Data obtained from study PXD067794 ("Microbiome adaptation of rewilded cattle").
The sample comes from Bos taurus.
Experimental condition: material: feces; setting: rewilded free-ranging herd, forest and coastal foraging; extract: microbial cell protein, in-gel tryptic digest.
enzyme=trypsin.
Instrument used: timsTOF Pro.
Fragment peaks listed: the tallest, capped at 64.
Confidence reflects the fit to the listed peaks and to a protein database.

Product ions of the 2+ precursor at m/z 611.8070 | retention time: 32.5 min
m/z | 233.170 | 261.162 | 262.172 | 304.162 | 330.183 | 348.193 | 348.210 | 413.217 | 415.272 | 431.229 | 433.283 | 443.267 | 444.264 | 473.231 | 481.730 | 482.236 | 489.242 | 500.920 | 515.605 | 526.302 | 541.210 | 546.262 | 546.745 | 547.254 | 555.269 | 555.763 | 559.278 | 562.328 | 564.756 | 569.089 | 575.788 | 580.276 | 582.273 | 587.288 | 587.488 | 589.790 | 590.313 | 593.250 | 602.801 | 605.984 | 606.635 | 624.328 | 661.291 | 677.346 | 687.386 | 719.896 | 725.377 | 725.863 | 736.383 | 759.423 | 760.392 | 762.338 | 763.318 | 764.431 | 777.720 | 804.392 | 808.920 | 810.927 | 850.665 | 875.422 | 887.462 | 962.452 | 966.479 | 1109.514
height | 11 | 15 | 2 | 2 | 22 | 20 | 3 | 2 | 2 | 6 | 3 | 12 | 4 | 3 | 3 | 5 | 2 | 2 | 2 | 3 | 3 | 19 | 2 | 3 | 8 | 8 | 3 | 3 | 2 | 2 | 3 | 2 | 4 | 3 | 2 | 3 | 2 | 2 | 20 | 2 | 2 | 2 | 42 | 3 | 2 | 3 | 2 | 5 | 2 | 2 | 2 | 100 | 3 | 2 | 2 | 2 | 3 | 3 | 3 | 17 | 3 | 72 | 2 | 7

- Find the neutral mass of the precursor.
  1221.599 Da = 2 × (m/z − 1.00728).

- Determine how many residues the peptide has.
  Residue count: 11.

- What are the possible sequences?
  {"IFSITN(deam)GGQER": "secure"}

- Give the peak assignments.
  {"304.16": "y2 +ER", "489.24": "y4 +GQ", "546.26": "y5 +G", "661.29": "y6 +N(deam)", "762.34": "y7 +T", "875.42": "y8 +I", "962.45": "y9 +S", "481.73": "y9 2+", "1109.51": "y10 +F", "555.27": "y10 2+", "261.16": "b2 +IF", "348.19": "b3 +S", "562.33": "b5 +IT", "677.35": "b6 +N(deam)", "546.75": "y10-NH3 2+", "330.18": "b3-H2O", "443.27": "b4-H2O", "602.80": "p-H2O 2+"}

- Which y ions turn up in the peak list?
  y2, y4, y5, y6, y7, y8, y9 and y10.

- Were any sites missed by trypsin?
  Missed cleavages: none.

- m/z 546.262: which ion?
  The ion y5 accounts for m/z 546.262: the last 5 residues (GGQER), charge 1+.

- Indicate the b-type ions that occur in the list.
  b2, b3, b5 and b6.